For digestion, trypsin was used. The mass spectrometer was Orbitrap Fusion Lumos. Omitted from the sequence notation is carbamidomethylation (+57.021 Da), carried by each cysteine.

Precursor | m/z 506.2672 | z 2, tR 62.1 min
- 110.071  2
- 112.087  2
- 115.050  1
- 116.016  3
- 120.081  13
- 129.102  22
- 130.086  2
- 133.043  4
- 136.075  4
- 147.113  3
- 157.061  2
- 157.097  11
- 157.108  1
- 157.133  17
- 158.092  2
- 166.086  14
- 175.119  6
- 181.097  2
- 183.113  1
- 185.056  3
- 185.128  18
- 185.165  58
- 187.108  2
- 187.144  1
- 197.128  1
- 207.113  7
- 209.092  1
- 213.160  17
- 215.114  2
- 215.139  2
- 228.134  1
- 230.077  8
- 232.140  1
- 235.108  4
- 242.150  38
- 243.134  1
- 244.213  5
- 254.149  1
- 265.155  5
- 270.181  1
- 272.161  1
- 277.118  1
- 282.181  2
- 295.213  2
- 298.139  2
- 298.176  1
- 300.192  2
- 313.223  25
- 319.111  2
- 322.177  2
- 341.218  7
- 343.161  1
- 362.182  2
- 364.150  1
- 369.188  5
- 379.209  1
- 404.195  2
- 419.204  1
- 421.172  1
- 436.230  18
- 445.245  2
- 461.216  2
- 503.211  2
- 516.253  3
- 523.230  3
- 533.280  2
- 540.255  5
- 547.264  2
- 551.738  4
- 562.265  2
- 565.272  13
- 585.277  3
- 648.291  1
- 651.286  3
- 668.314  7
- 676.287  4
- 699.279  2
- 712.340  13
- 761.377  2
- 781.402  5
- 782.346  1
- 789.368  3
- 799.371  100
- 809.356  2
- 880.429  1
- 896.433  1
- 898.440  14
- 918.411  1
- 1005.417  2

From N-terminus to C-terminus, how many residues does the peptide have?
9 amino acid residues.

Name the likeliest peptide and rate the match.
1) IVSFEGFGR, probability 99%

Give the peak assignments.
- 175.119: y1
- 232.140: y2
- 379.209: y3
- 436.230: y4
- 565.272: y5
- 712.340: y6
- 799.371: y7
- 898.440: y8
- 213.160: b2
- 300.192: b3
- 157.108: y1-H2O
- 158.092: y1-NH3
- 215.114: y2-NH3
- 362.182: y3-NH3
- 419.204: y4-NH3
- 547.264: y5-H2O
- 782.346: y7-NH3
- 880.429: y8-H2O
- 282.181: b3-H2O
- 185.165: a2
- 187.108: internal VS
- 207.113: internal SF-CO
- 235.108: internal SF
- 277.118: internal FE
- 364.150: internal SFE
- 421.172: internal SFEG
- 112.087: Imm-R-NH3
- 120.081: Imm-F

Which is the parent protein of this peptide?
HEAT repeat domain containing protein (EHI_050150, C4LTQ2), residues 674 to 682; number of other genes with the same peptide: 1.

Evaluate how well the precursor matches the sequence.
The calculated m/z equals 506.2665; accordingly, the error equals +1.3 ppm.

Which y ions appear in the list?
y1, y2, y3, y4, y5, y6, y7 and y8.

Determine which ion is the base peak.
Assignment for m/z 799.371: y7, i.e. the last 7 residues (SFEGFGR), charge 1+.